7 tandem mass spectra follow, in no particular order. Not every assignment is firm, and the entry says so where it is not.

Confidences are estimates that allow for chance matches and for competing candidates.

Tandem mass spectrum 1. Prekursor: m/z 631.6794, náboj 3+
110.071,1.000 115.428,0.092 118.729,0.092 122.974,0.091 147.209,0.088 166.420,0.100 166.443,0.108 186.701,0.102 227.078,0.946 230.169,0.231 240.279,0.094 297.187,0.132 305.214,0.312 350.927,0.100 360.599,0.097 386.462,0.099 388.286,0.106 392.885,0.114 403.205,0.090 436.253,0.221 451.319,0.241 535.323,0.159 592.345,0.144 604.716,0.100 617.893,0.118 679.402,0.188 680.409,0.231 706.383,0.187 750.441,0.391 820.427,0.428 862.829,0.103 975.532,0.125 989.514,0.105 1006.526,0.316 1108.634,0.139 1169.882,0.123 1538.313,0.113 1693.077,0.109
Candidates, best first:
- (tmtpro)-MVGNNVSHANNK(tmtpro) 0.99
Modifications: a TMTpro tag on the N-terminus and a TMTpro tag on K12; Calculated monoisotopic mass: 1892.0184 Da; Observed mass: 1892.016 Da; Order not shown by the fragments: V6-S7
Marked peaks:
Imm-H	110.071
b5+	820.427
y4+	750.441
b7+	1006.526
cleaved tag	305.214
y1+	451.319
b1+	436.253
y3+	679.402
b4+	706.383
b2+	535.323
b3+	592.345

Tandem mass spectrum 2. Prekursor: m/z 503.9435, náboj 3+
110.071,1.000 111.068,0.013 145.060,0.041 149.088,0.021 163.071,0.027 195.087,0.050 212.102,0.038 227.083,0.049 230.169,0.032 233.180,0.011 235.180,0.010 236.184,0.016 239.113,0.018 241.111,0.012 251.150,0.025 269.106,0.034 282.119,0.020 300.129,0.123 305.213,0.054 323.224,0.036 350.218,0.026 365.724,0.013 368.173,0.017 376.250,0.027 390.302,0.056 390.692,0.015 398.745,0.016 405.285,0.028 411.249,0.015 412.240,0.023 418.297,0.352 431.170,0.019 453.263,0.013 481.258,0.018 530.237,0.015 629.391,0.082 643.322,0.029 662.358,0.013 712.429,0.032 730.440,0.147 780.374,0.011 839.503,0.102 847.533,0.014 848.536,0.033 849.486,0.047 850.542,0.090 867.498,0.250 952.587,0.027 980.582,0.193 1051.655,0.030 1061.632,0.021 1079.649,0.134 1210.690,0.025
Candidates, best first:
- (tmtpro)-IPNTHLVMHGS 0.99
Modifications: a TMTpro tag on the N-terminus; Calculated monoisotopic mass: 1508.8094 Da; Observed mass: 1508.809 Da; Order not shown by the fragments: P2-N3, G10-S11
Marked peaks:
Imm-H	110.071
b1+	418.297
b5+	867.498
b6+	980.582
b4+	730.440
b7+	1079.649
y3+	300.129
a5+	839.503
b3+	629.391
a1+	390.302
cleaved tag	305.213
int(HG)	195.087
b5-H2O+	849.486
y2-H2O+	145.060
int(PN)	212.102
int(MH)	269.106
b4-H2O+	712.429
a7+	1051.655
y6+	643.322
y2+	163.071
a6+	952.587
int(HLV)	350.218
b8+	1210.690
int(HL)	251.150
b7-H2O+	1061.632
y3-H2O+	282.119
y4+	431.170
int(TH)	239.113
int(HLVM)	481.258
int(VMH)	368.173
y5+	530.237
y7++	390.692
int(PNTHLV)	662.358
int(MH-CO)	241.111
y7+	780.374

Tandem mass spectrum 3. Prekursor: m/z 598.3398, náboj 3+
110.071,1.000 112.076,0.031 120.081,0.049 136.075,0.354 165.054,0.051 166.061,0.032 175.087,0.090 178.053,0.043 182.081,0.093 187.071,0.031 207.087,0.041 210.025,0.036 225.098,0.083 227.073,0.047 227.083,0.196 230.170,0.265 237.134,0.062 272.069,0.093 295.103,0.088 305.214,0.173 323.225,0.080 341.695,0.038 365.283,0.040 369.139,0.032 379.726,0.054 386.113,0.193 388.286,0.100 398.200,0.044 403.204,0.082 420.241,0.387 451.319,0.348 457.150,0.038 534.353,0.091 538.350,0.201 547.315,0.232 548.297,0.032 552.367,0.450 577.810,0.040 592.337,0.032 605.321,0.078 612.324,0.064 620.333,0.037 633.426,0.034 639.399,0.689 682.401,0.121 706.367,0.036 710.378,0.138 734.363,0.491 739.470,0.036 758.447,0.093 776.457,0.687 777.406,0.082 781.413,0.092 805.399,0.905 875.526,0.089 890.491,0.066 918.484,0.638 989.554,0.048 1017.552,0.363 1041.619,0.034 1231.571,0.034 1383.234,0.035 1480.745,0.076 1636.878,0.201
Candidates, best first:
- (tmtpro)-N(deam)QGEALVHSTK(tmtpro) 0.99
Modifications: a TMTpro tag on the N-terminus, deamidation on N1 and a TMTpro tag on K11; Calculated monoisotopic mass: 1791.9976 Da; Observed mass: 1791.998 Da; Order not shown by the fragments: none
Marked peaks:
Imm-H	110.071
b5+	805.399
y3+	639.399
y4+	776.457
b6+	918.484
b4+	734.363
y2+	552.367
b1+	420.241
b7+	1017.552
y1+	451.319
cleaved tag	305.214
y4-H2O+	758.447
y2-H2O+	534.353
y5+	875.526
int(HS)	225.098
a5+	777.406
b3+	605.321
a6+	890.491
b9-H2O++	612.324
int(VH)	237.134
y4-H2O++	379.726
a7+	989.554
int(HS-H2O)	207.087
b8++	577.810
a4+	706.367
prec-H2O+++	592.337
b2+	548.297
int(GE)	187.071

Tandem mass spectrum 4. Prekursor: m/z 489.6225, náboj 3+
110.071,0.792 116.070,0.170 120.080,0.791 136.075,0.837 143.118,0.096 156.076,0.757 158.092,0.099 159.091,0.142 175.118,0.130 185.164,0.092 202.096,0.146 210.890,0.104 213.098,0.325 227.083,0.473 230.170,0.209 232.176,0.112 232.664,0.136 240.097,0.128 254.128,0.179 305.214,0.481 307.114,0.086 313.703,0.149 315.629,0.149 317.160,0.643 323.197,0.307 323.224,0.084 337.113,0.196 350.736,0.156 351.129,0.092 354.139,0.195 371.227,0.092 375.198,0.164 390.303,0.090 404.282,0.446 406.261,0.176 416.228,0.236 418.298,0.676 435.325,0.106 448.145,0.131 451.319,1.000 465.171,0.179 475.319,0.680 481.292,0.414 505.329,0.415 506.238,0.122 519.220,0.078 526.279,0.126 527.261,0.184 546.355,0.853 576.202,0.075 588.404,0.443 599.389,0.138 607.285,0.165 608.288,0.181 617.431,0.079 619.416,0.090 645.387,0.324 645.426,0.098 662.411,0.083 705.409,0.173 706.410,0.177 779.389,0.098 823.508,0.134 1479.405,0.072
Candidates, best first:
- (tmtpro)-VALTGLTMAER as its M+1 isotope 0.80
Observed mass: 1465.846 Da (M+1 peak)
Marked peaks:
b2+	475.319
cleaved tag	305.214
b1+	404.282
b3+	588.404
y5+ iso1	608.288
y5+	607.285
y3+	375.198
y1+	175.118
y4+	506.238
y1-NH3+	158.092

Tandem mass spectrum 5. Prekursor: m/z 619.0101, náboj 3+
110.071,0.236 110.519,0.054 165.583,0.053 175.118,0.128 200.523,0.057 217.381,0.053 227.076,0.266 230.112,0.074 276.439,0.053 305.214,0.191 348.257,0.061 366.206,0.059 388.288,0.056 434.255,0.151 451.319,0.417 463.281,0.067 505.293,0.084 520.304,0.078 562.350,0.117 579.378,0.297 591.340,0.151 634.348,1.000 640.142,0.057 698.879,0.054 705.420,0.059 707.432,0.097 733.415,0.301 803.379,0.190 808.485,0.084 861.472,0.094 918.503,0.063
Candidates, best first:
- (tmtpro)-GTGNVQGETQQK(tmtpro) 0.99
Modifications: a TMTpro tag on the N-terminus and a TMTpro tag on K12; Calculated monoisotopic mass: 1854.0092 Da; Observed mass: 1854.008 Da; Order not shown by the fragments: G1-T2
Marked peaks:
b4+	634.348
y1+	451.319
b5+	733.415
y2+	579.378
cleaved tag	305.214
y2-NH3+	562.350
y3+	707.432
b6+	861.472
y4+	808.485
b3+	520.304
int(TQ)	230.112
b2+	463.281
b7+	918.503
a5+	705.420

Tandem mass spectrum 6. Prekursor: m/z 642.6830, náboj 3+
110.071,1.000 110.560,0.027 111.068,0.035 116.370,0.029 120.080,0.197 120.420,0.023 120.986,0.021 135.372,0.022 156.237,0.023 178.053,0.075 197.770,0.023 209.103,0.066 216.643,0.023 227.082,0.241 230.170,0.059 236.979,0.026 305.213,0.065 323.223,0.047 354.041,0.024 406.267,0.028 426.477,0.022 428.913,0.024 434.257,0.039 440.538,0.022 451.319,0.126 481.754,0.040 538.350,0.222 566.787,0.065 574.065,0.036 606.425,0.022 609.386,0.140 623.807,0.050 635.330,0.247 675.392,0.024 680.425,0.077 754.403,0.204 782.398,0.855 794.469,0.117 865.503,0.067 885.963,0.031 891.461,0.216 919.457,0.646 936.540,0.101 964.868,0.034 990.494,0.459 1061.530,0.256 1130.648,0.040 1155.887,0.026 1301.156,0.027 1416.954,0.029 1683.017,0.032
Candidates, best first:
- (tmtpro)-ESNFHAAANAASK(tmtpro) 0.99
Modifications: a TMTpro tag on the N-terminus and a TMTpro tag on K13; Calculated monoisotopic mass: 1925.0252 Da; Observed mass: 1925.027 Da; Order not shown by the fragments: S2-N3
Marked peaks:
Imm-H	110.071
b4+	782.398
b5+	919.457
b6+	990.494
b7+	1061.530
b3+	635.330
y2+	538.350
a5+	891.461
a4+	754.403
Imm-F	120.080
y3+	609.386
y1+	451.319
y5+	794.469
y7+	936.540
y4+	680.425
y6+	865.503
int(HA)	209.103
b8++	566.787
cleaved tag	305.213
b9++	623.807
b1+	434.257

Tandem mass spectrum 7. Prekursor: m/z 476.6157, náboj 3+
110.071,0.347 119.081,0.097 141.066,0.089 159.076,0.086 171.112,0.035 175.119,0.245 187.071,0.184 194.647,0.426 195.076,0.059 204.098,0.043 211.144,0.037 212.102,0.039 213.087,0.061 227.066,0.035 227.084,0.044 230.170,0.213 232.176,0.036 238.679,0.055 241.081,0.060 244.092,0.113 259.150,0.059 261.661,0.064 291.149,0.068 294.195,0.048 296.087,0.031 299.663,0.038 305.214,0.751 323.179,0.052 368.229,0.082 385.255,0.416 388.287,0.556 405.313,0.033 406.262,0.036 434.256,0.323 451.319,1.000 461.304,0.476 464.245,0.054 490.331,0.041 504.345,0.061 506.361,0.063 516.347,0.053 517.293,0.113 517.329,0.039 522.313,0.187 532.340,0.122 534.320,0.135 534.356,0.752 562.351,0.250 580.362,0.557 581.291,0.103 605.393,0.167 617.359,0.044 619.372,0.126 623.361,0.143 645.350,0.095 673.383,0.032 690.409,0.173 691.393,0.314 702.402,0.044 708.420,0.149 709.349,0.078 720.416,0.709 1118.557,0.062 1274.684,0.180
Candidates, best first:
- TK(tmtpro)ADQEK(tmtpro) 0.99
Modifications: a TMTpro tag on K2 and a TMTpro tag on K7; Calculated monoisotopic mass: 1426.8277 Da; Observed mass: 1426.825 Da; Order not shown by the fragments: T1-K2
Marked peaks:
y1+	451.319
b2+	534.356
cleaved tag	305.214
b4+	720.416
y2+	580.362
y3-NH3+	691.393
y2-H2O+	562.351
y3-H2O+	690.409
b3+	605.393
y3+	708.420
int(K(tmtpro)AD)	619.372
a2+	506.361
b2-H2O+	516.347
b3-H2O++	294.195
b2-NH3+	517.329

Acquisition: Peptides were produced with trypsin as the protease. What were the spectra measured on? Orbitrap Exploris 480. Processing: isotope clusters collapsed and converted to charge 1; other peaks left as measured.